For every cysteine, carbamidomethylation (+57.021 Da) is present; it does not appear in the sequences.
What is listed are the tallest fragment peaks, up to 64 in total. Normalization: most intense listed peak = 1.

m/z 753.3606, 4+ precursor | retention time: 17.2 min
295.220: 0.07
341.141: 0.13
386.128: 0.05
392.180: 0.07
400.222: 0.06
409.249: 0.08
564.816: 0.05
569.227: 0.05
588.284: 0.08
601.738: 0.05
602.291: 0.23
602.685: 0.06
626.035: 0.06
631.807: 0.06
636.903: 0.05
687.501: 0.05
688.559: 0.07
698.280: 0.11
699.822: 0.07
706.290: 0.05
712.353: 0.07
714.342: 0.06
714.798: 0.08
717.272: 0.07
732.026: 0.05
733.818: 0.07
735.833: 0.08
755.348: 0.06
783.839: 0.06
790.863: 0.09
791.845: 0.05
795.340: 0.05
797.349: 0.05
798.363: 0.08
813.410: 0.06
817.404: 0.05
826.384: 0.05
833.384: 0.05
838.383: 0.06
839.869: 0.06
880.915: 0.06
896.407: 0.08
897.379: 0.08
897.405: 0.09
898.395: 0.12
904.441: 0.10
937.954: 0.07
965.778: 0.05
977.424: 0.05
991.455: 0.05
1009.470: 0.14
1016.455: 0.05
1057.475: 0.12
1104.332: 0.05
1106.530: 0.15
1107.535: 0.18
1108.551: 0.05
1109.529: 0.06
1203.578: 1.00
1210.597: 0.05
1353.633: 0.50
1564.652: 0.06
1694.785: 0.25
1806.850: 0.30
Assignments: 795.340 [y7]; 896.407 [y8 +T]; 1009.470 [y9 +L]; 1106.530 [y10 +P]; 1203.578 [y11 +P]; 602.291 [y11^2]; 698.280 [b6]; 797.349 [b7 +V]; 1353.633 [b12]; 1806.850 [b16]; 706.290 [y6-H2O]; 991.455 [y9-H2O]; 838.383 [b15-H2O^2]; 341.141 [int PEN]; 897.405 [y8 isotope]; 1107.535 [y10 isotope]
Putative IDs:
1) SHCIAEVEKDAIPENLPPLTADFAEDK picked at isotope +1, probability 0.70
2) SHCIAEVEKDAIPEN[Deamidated]LPPLTADFAEDK, probability 0.20
Species: Bos taurus

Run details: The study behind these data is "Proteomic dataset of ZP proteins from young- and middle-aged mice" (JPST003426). Derived from Mus musculus. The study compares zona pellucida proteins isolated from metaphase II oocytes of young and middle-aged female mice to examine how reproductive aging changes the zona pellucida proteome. Experimental condition: material: zona pellucida from MII oocytes. The proteins underwent trypsin digestion.